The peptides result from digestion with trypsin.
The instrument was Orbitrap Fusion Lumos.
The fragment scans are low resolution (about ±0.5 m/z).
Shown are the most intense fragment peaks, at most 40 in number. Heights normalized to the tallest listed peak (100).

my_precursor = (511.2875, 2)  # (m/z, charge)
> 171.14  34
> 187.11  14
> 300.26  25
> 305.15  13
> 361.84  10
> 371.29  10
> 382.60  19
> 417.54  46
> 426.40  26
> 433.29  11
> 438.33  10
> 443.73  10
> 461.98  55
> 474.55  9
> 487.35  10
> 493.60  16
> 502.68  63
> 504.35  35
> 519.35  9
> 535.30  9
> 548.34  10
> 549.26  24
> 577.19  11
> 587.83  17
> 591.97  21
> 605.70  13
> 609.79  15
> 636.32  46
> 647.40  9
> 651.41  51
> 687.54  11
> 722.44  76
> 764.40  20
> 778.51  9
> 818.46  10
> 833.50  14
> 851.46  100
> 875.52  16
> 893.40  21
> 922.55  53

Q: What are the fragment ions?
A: 305.15 y3, 433.29 y4, 504.35 y5, 651.41 y6, 722.44 y7, 361.84 y7^2, 851.46 y8, 426.40 y8^2, 922.55 y9, 461.98 y9^2, 171.14 b2, 300.26 b3, 371.29 b4, 818.46 b8, 875.52 b9, 438.33 b9^2, 187.11 y2-NH3, 487.35 y5-NH3, 833.50 y8-H2O, 502.68 p-H2O^2

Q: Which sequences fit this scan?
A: VAEAFAKTGK 0.99

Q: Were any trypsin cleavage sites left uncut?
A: Missed cleavages: 1; C-terminal to K7.

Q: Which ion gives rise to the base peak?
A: At m/z 851.46: y8, corresponding to the last 8 residues (EAFAKTGK), charge 1+.

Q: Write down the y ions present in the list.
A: y3, y4, y5, y6, y7, y8 and y9.